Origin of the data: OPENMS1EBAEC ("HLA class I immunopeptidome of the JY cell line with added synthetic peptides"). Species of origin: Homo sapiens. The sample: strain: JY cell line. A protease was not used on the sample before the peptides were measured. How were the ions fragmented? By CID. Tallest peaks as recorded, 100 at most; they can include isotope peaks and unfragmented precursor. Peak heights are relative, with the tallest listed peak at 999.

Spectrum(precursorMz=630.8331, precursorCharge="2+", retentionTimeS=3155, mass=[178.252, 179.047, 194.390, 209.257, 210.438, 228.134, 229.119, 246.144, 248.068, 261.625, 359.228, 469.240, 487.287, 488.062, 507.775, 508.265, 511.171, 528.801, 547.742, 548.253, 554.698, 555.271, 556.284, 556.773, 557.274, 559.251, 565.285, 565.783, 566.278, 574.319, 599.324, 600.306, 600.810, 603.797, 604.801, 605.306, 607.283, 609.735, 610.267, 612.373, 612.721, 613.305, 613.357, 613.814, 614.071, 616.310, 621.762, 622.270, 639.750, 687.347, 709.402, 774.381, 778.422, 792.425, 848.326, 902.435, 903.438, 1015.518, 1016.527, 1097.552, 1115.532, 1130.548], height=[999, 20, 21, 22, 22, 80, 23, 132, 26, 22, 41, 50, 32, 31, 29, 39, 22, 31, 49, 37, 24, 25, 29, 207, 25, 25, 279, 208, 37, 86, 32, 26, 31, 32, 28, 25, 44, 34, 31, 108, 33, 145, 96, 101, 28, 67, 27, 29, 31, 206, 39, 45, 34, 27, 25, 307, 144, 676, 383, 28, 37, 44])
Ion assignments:
| m/z | ion |
|---|---|
| 1015.518 | b9 |
| 1016.527 | b9 iso1 |
| 902.435 | b8 |
| 565.285 | b10++ |
| 565.783 | b10++ iso1 |
| 556.773 | b10-NH3++ |
| 687.347 | b6 |
| 903.438 | b8 iso1 |
| 246.144 | y2 |
| 574.319 | y5 |
| 228.134 | y2-H2O |
| 616.310 | b5 |
| 469.240 | b4 |
| 774.381 | b7 |
| 359.228 | y3 |
| 508.265 | b9++ |
| 1115.532 | y10-NH3 |
| 487.287 | y4 |
| 556.284 | b10-H2O++ |
| 792.425 | y7 |
| 559.251 | internal PNEFA |
| 557.274 | b10-NH3++ iso1 |
| 229.119 | y2-NH3 |
Proposed sequence: KPNEFASQINL
Chance of being right: 0.99
Mods: none
Formula: C56H89N15O18
Calculated mass: 1259.6510 Da
Precursor error: +0.5 ppm
Matched intensity: 56%
Bonds covered: 7 of 10
Source protein: Eukaryotic translation initiation factor 3 subunit D (EIF3D, O15371)
Residues: 472-482
Stretches of unproven order: K1-E4